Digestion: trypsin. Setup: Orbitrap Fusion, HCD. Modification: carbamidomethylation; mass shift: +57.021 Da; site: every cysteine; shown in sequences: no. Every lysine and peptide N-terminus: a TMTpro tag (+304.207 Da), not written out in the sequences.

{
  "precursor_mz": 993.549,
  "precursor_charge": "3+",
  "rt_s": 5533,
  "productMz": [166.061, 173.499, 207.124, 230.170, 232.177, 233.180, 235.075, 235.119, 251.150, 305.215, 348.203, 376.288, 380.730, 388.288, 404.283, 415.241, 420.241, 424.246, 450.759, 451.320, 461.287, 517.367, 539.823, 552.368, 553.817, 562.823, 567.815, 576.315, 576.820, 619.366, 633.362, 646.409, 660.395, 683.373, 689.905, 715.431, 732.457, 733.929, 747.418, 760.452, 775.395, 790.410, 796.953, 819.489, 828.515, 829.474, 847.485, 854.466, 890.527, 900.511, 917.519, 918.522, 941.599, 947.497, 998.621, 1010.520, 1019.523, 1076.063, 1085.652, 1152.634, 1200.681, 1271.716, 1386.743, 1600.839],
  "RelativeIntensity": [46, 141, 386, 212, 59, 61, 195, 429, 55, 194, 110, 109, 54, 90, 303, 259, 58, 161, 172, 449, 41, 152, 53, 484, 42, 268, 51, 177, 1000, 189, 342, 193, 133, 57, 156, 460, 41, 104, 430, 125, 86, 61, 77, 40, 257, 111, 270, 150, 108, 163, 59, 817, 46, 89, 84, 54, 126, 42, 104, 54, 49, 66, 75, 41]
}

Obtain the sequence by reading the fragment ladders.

Precursor (3+) at m/z 993.549: neutral mass 2977.625 Da.

For the y series, read from the C-terminus and start from water plus a proton (19.018):
y1 451.320: +432.302 = K(+304.21)
y2 552.368: +101.048 = T
y3 715.431: +163.063 = Y
y4 828.515: +113.084 = L/I
y5 941.599: +113.084 = L/I
y6 998.621: +57.022 = G
y7 1085.652: +87.031 = S
y8 1200.681: +115.029 = D
y9 1271.716: +71.035 = A
y10 1386.743: +115.027 = D
y12 1600.839: +214.096 = a mass that would fit D + V
Taking the last y ion from MH+ leaves 1377.79 = a gap that this step does not resolve

The b series goes from the N-terminus, and its starting value is a proton (1.007):
b1 404.283: +403.276 = V with the terminal +304.21
b2 517.367: +113.084 = L/I
b3 646.409: +129.042 = E
b4 760.452: +114.043 = N
b5 847.485: +87.033 = S
b6 918.522: +71.037 = A
b8 1152.634: +234.112 = a mass that would fit A + Y, or F + S, or H + P

Joining the ladders at b 1152.634 and y 1600.839: 226.17 = possibly L/I + L/I

From these steps alone: VLENSA{234.112}{226.17}{214.096}DADSGLLYTK. Leu and Ile weigh the same, so both are written L.

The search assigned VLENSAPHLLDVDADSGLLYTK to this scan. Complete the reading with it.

234.112: PH, 234.112 by calculation
226.17: LL, 226.168 by calculation
214.096: DV, 214.095 by calculation
The peptide's calculated mass is 2977.626 Da.

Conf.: 99%
Ions assigned: y1 +K (451.320), y2 +T (552.368), y3 +Y (715.431), y4 +L (828.515), y5 +L (941.599), y6 +G (998.621), y7 +S (1085.652), y8 +D (1200.681), y9 +A (1271.716), y10 +D (1386.743), y12 +DV (1600.839), b1 +V (404.283), b2 +L (517.367), b3 +E (646.409), b4 +N (760.452), b5 +S (847.485), b6 +A (918.522), b8 +PH (1152.634), b8²⁺ (576.820), b9²⁺ +L (633.362), b10²⁺ +L (689.905), b11²⁺ +D (747.418), b12²⁺ +V (796.953), b13²⁺ +D (854.466), b15²⁺ +AD (947.497), b17²⁺ +SG (1019.523), b18²⁺ +L (1076.063), b5-H2O (829.474), b6-H2O (900.511), b8-H2O²⁺ (567.815), b17-H2O²⁺ (1010.520), a1 (376.288), a4 (732.457), a5 (819.489), a6 (890.527), internal PH-CO (207.124), internal PH (235.119), internal HL (251.150), internal PHL (348.203), internal PHLL (461.287), internal PHLLD (576.315), whole tag (305.215)